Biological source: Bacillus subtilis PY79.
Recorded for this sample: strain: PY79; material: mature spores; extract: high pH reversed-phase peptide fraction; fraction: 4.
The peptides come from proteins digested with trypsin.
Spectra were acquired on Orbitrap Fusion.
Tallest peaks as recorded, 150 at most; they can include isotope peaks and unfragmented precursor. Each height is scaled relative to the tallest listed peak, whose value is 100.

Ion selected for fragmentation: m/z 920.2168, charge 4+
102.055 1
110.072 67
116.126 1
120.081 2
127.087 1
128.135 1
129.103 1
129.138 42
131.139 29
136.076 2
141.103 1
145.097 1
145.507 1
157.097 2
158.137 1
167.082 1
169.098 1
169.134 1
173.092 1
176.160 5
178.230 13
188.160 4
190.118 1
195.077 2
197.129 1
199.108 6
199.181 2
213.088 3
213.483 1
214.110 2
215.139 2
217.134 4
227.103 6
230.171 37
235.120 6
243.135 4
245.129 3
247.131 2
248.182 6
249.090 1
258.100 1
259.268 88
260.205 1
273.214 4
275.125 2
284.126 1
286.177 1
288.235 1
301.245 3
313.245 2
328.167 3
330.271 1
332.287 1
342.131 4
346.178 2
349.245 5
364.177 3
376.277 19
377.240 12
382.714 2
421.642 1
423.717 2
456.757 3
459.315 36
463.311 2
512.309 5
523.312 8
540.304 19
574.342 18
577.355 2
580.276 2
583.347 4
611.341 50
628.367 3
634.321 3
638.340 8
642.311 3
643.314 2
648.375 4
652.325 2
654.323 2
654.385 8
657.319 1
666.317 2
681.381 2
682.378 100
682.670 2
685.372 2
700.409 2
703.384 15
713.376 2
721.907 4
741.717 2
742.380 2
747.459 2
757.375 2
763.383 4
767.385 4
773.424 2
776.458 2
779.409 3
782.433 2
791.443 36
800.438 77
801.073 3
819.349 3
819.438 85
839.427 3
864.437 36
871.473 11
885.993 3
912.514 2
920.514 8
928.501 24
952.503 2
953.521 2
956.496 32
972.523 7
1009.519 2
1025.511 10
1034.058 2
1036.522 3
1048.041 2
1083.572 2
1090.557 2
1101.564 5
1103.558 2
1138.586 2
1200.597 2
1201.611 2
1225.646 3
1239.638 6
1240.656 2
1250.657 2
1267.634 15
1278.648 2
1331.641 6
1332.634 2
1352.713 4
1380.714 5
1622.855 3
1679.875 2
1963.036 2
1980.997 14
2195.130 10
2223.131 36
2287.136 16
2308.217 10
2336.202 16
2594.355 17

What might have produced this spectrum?
1) [+229.1629]-FYAAHHPFTM[+15.9949]PVREDLELIETAPEDM[+15.9949]K[+229.1629] (confidence 99%)

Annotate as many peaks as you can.
682.378: b4; 819.438: b5; 800.438: y5-CH4SO; 110.072: imm(H); 611.341: b3; 129.138: tag reporter; 230.171: tag ion; 2223.131: b17-CH4SO; 864.437: y5; 791.443: a5; 459.315: y2-CH4SO; 956.496: b6; 131.139: tag reporter; 928.501: a6; 376.277: y1; 540.304: b2; 574.342: y3-CH4SO; 2287.136: b17; 2336.202: b18-CH4SO; 703.384: y4-CH4SO; 1980.997: b15-CH4SO; 377.240: b1; 871.473: y6-CH4SO; 523.312: y2; 638.340: y3; 654.385: a4; 972.523: y7-CH4SO; 199.108: int PE-CO; 227.103: int PE; 235.120: int HP; 349.245: a1; 512.309: a2; 1101.564: y8-CH4SO; 342.131: int PED; 217.134: int PF-CO; 767.385: y4; 583.347: a3; 243.135: int LE; 245.129: int PF; 328.167: int PFT-H2O; 1036.522: y7; 215.139: int LE-CO; 275.125: int HH; 346.178: int PFT; 423.717: y5-H2O(2+); 1278.648: y9; 120.081: imm(F); 136.076: imm(Y); 247.131: int HH-CO; 102.055: imm(E); 249.090: int TM[+15.9949]; 197.129: int PV; 169.134: int PV-CO; 173.092: int TA; 145.097: int TA-CO; 169.098: int AP; 141.103: int AP-CO; 128.135: tag reporter